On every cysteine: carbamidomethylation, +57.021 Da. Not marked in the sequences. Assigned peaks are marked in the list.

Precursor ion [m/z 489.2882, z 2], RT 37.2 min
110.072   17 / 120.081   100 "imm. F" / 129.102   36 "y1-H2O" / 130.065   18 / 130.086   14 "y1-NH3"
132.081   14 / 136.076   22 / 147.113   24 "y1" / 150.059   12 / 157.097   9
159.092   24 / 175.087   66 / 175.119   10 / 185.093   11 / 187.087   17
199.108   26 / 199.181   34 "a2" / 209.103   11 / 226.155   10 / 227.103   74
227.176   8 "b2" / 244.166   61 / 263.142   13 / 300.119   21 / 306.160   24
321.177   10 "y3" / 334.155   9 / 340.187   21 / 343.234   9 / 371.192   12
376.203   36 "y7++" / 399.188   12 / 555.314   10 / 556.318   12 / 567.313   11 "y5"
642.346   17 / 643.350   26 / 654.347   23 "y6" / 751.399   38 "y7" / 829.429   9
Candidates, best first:
#1 LLPSFVSSK 99%
Residues whose order the peaks leave open: F5-V6

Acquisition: Digestion of the proteins employed trypsin. Instrument = Q Exactive HF-X.